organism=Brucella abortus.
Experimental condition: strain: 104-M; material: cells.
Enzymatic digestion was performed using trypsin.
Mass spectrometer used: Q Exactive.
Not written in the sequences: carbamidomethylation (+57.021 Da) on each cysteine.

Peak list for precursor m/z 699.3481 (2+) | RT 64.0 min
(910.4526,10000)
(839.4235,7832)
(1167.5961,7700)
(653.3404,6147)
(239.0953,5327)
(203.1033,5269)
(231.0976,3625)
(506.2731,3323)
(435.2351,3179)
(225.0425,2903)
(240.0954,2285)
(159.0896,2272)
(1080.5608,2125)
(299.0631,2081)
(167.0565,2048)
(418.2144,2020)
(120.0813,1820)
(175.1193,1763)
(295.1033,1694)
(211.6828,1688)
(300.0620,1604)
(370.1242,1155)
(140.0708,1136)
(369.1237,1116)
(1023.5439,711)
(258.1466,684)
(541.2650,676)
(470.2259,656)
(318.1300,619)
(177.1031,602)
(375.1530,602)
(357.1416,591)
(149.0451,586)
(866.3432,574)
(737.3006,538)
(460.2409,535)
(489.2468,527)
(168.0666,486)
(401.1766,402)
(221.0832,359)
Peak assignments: 175.1193 is y1 +R; 435.2351 is y3 +PY; 506.2731 is y4 +A; 653.3404 is y5 +F; 839.4235 is y6 +W; 910.4526 is y7 +A; 1023.5439 is y8 +L; 1080.5608 is y9 +G; 1167.5961 is y10 +S; 231.0976 is b2 +TE; 318.1300 is b3 +S; 375.1530 is b4 +G; 489.2468 is y4-NH3; 357.1416 is b4-H2O; 470.2259 is b5-H2O; 541.2650 is b6-H2O; 203.1033 is a2; 258.1466 is internal-SGL; 120.0813 is immonium F; 159.0896 is immonium W
First choice: TESGLAWFAPYR
Probability: 0.99
Modified residues: none; Formula: C66H92N16O18; Monoisotopic mass: 1396.6776 Da; Explained intensity: 67%; Protein's organism: Brucella abortus; Neutral mass: 1396.682 Da; Order not shown by the fragments: T1-E2, P10-Y11